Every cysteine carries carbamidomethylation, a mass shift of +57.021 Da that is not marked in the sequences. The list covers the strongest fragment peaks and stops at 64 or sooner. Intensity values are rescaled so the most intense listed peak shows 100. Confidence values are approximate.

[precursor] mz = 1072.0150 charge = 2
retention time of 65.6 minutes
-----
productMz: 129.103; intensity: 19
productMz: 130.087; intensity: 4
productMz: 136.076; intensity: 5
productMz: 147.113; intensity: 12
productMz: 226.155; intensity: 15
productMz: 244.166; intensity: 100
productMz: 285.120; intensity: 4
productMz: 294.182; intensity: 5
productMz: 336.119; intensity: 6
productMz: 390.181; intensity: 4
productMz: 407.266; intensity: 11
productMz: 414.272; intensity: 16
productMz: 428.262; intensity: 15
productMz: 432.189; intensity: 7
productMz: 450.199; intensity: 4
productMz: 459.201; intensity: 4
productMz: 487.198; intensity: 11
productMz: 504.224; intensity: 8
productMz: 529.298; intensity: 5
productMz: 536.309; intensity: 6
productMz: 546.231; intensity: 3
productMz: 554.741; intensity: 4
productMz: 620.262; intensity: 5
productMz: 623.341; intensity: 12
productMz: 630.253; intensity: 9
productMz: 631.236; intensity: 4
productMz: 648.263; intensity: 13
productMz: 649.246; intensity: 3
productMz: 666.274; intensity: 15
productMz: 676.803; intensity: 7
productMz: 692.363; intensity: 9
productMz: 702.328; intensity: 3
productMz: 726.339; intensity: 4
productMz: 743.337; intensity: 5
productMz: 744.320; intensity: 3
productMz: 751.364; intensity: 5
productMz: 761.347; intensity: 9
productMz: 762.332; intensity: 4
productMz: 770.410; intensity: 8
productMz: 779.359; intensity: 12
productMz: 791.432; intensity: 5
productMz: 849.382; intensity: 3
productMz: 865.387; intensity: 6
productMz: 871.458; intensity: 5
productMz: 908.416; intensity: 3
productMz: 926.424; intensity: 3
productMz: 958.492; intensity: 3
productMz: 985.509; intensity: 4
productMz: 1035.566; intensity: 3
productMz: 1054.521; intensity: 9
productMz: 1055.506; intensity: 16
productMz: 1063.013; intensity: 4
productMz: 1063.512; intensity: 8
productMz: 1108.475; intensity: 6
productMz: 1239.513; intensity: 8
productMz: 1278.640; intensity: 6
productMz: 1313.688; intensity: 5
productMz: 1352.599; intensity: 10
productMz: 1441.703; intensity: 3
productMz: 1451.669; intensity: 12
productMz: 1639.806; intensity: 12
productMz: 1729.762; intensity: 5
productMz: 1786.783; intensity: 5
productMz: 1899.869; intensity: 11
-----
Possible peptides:
  KTCNPTYNEMLVYDGIPK, 0.99
Mods: only the fixed ones; Chemical formula: C94H147N23O30S2; Mass error: +1.3 ppm; Matched intensity: 62%; Cleavages seen: 13 of 17; Taxon: Homo sapiens; Order not fixed by the main ion series: K1-C3, P5-T6, N8-E9
Fragment annotation:
129.103  y1-H2O
130.087  y1-NH3
136.076  imm Y
147.113  y1
226.155  y2-H2O
244.166  y2
336.119  int YDG
390.181  b3
414.272  y4
487.198  b4-NH3
504.224  b4
529.298  y5
546.231  b9-NH3++
554.741  b9++
620.262  b10++
676.803  b11++
692.363  y6
702.328  b6
726.339  b12++
791.432  y7
865.387  b7
1063.013  p-H2O++
1063.512  p-H2O++ iso1
1108.475  b9
1239.513  b10
1278.640  y11
1352.599  b11
1441.703  y12
1451.669  b12
1639.806  y14
1729.762  b14
1786.783  b15
1899.869  b16

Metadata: The specimen is from Homo sapiens. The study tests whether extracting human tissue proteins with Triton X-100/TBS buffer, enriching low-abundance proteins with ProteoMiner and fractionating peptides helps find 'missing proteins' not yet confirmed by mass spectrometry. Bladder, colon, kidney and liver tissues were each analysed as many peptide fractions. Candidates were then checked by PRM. Conditions of this sample: material: bladder tissue; method: LC-MS/MS, Q Exactive HF. The digest was prepared with trypsin. Fragmentation by HCD.